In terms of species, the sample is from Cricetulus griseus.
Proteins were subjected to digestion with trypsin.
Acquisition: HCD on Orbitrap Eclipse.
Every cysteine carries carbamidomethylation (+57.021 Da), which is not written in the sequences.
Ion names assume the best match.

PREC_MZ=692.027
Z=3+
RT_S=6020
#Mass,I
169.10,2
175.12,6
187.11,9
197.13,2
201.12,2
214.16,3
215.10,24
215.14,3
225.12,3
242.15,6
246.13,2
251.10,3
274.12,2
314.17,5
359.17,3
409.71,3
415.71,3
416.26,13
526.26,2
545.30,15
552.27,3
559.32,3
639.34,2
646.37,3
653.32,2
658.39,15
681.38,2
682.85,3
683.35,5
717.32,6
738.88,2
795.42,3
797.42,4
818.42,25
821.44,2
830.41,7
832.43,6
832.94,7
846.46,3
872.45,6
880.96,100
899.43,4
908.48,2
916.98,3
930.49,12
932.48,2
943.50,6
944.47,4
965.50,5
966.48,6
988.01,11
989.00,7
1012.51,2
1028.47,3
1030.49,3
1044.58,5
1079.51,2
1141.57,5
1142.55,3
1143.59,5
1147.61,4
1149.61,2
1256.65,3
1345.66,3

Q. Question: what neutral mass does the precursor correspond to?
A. Multiplying (m/z − 1.00728) by 3 gives a neutral mass of 2073.059 Da.

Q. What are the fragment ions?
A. y1+ +R 175.12, y4+ +GLA 416.26, y5+ +E 545.30, y6+ +L 658.39, y7+ +C 818.42, y7++ 409.71, y9+ +LL 1044.58, y14++ 832.43, y15++ +P 880.96, y16++ +V 930.49, y17++ +D 988.01, b2+ +VD 215.10, b3+ +V 314.17, b9+ 1030.49, b11+ +LL 1256.65, y11-NH3++ 653.32, y15-NH3++ 872.45, a2+ 187.11, int PA 169.10, int VP 197.13, int GLA 242.15, int LC-CO 246.13, int LC 274.12, y14++ M+1 832.94

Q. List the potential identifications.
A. VDVPANRYDLLCLEGLAR (confidence 99%)

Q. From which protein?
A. Phenylalanine--tRNA ligase beta subunit (Farsb, A0A9J7F7M2), residues 65 to 82.